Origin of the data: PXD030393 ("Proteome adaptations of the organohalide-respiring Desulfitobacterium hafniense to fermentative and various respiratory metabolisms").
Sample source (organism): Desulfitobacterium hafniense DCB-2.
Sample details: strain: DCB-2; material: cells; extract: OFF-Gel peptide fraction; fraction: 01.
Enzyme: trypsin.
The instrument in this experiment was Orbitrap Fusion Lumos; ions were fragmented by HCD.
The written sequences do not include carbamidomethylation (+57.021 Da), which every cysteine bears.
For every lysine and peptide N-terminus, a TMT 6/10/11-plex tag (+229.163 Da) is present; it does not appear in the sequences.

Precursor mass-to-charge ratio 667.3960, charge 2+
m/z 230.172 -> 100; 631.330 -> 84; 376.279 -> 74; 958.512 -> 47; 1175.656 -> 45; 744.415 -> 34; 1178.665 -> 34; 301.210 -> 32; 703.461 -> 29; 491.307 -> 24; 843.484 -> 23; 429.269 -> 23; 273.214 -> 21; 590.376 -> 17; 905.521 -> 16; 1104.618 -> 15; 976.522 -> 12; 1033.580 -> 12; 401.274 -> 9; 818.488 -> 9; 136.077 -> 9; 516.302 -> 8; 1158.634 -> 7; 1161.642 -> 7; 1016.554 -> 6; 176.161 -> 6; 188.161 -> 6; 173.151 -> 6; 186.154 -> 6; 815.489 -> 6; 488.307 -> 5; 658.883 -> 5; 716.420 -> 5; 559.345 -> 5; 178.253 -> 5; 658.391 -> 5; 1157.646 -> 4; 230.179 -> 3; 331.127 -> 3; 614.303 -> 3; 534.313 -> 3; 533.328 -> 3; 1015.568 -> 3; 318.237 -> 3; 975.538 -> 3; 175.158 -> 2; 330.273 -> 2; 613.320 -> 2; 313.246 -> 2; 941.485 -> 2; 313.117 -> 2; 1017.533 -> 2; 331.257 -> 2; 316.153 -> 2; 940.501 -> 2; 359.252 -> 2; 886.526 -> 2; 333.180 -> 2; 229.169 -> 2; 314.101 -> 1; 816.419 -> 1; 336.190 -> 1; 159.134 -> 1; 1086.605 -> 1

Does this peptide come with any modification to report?
No reportable modification.

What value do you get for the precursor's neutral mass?
In daltons, 1332.777, from (m/z − 1.00728) × 2.

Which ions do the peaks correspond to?
y1: 376.28
y2: 491.31
y3: 590.38
y4: 703.46
y5: 818.49
y6: 905.52
y7: 1033.58
b1: 301.21
b2: 429.27
b3: 516.30
b4: 631.33
b5: 744.42
b6: 843.48
b7: 958.51
y1-NH3: 359.25
y7-H2O: 1015.57
y7-NH3: 1016.55
b4-H2O: 613.32
b4-NH3: 614.30
b7-H2O: 940.50
b7-NH3: 941.49
a1: 273.21
a2: 401.27
a3: 488.31
a5: 716.42
a6: 815.49
prec-H2O++: 658.39
prec-NH3++: 658.88
QSD-H2O internal: 313.12
SDL internal: 316.15
QSD internal: 331.13
cleaved tag: 230.17

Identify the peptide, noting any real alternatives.
AQSDLVDK
Posterior probability: 99%

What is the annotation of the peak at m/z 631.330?
The peak at m/z 631.330 is the ion b4, which here means the first 4 residues (AQSD), charge 1+.

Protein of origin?
Superfamily I DNA/RNA helicase (Dhaf_0634, B8FV53), residues 1426 to 1433.

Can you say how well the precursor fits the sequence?
+9.0 ppm, based on a calculated m/z of 667.3900.

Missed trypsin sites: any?
No, none.